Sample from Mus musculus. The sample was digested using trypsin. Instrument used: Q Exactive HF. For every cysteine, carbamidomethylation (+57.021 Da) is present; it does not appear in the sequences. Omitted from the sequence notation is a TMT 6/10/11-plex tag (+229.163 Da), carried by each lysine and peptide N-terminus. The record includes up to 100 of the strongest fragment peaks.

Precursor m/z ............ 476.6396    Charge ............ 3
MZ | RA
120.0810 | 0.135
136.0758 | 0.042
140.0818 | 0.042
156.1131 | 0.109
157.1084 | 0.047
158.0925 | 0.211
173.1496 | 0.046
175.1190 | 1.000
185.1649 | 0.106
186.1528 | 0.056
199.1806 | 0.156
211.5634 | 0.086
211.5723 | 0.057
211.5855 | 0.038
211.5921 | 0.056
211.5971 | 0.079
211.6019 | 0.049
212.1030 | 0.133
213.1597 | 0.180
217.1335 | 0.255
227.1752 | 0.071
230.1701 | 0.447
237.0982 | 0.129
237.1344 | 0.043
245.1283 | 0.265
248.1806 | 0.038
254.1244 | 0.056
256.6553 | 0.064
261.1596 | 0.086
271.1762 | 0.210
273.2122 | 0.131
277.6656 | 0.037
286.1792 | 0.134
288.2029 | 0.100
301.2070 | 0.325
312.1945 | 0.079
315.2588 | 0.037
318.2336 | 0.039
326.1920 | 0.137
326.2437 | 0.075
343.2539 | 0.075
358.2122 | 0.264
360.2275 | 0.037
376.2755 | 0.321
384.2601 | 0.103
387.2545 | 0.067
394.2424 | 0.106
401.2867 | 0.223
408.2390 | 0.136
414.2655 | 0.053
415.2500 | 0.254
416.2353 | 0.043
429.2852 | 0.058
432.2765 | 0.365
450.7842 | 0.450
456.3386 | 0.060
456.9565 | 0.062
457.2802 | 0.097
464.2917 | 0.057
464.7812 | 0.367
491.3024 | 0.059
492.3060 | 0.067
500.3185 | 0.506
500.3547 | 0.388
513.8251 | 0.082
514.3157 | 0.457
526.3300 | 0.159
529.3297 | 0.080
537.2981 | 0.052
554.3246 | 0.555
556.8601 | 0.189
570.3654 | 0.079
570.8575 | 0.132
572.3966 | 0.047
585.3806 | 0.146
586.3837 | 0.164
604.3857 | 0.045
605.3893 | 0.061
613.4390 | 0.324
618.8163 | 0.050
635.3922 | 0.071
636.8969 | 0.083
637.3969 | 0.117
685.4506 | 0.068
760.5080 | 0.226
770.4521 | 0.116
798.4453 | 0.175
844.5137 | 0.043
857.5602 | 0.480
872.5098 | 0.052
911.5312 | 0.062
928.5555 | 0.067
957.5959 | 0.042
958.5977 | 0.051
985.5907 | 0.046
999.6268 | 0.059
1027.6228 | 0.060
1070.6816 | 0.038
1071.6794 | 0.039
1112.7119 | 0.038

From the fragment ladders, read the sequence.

The precursor at m/z 476.6396 with charge 3+ has a neutral mass of 1426.897 Da.

Reading the y ions from the C-terminus, with water plus a proton (19.018) as the start:
y1 175.1190: +156.1012 = R
y2 288.2029: +113.0839 = L/I
y3 401.2867: +113.0838 = L/I
y4 500.3547: +99.0680 = V
y5 613.4390: +113.0843 = L/I
y6 760.5080: +147.0690 = F
y7 857.5602: +97.0522 = P
Spacing between the final y ion and MH+: 570.34 = unidentified residues

Reading from the N-terminal end, the b series starts at a proton (1.007):
b1 301.2070: +300.1997 = A with the terminal +229.16
b2 415.2500: +114.0430 = N
b? 928.5555: +513.3055 = unidentified residues
b? 1027.6228: +99.0673 = V
Whole peptide (MH+, less water) minus the last b ion: 382.27 = unidentified residues

The complement of y 857.5602 lies 156.10 from b 415.2500: R

The match is ANRPFLVLIR (calculated mass 1426.898 Da). These steps cannot tell L from I.

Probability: 0.99
Assigned peaks: 175.12 is y_1, 288.20 is y_2, 401.29 is y_3, 500.35 is y_4, 613.44 is y_5, 760.51 is y_6, 857.56 is y_7, 429.29 is y_7 2+, 301.21 is b_1, 415.25 is b_2, 286.18 is b_3 2+, 408.24 is b_5 2+, 928.56 is b_6, 464.78 is b_6 2+, 1027.62 is b_7, 514.32 is b_7 2+, 570.86 is b_8 2+, 157.11 is y_1-H2O, 158.09 is y_1-NH3, 271.18 is y_2-NH3, 384.26 is y_3-NH3, 554.32 is b_3-NH3, 277.67 is b_3-NH3 2+, 326.19 is b_4-NH3 2+, 798.45 is b_5-NH3, 911.53 is b_6-NH3, 273.21 is a_1, 387.25 is a_2, 999.63 is a_7, 185.16 is int(LV-CO), 199.18 is int(LI-CO), 213.16 is int(LV), 217.13 is int(PF-CO), 227.18 is int(LI), 245.13 is int(PF), 261.16 is int(FL), 326.24 is int(LVL), 358.21 is int(PFL), 360.23 is int(FLV), 457.28 is int(PFLV), 570.37 is int(PFLVL), 120.08 is imm. F, 230.17 is cleaved tag